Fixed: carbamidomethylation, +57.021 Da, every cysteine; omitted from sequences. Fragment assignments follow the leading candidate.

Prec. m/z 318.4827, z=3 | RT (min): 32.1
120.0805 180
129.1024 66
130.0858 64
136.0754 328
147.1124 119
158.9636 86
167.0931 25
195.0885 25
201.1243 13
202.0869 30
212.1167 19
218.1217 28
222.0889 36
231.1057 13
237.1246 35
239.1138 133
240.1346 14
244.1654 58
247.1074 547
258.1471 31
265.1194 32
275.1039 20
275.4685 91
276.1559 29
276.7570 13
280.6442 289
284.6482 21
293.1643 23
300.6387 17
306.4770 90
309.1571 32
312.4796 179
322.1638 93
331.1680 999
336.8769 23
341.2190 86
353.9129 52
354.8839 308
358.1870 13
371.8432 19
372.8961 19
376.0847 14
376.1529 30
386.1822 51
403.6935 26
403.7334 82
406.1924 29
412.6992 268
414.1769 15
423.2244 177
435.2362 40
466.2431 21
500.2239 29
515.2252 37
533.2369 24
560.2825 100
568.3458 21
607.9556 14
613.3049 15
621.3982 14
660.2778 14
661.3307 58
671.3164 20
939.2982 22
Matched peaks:
ion	m/z
y1	147.11
y2	276.16
y3	423.22
y3^2+	212.12
y4	560.28
y4^2+	280.64
y5	661.33
y5^2+	331.17
y6^2+	412.70
y6^3+	275.47
y1-18	129.10
y1-17	130.09
y2-18	258.15
y3-17	406.19
y5-18^2+	322.16
y6-18^2+	403.69
b2-18	275.10
b3-18	376.15
b5-18	660.28
a2	265.12
prec-18^3+	312.48
int(TH)	239.11
int(THF)	386.18
int(HFE)	414.18
int(THFE)	515.23
F immonium	120.08
Y immonium	136.08
Leading candidate: EYTHFEK (confident, 99%)
Modified residues: none
Formula: C44H60N10O14
Error: -2.9 ppm
Intensity explained: 64%
Bond coverage: 6 of 6
Residues the ladder does not order: none

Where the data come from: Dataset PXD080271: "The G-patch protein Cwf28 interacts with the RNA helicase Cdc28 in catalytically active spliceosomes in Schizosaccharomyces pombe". organism=Schizosaccharomyces pombe. Recorded for this sample: strain: h- cwf28-TAP::KanMX4; genotype: Cwf28 C-terminally TAP-tagged; material: tandem affinity purification eluate from cells; treatment: bait: Cwf28-TAP; medium: YE + 5S, 32 °C; extract: tandem affinity purification, tryptic digest. Digestion protease: trypsin. Measured on LTQ Orbitrap Elite (HCD).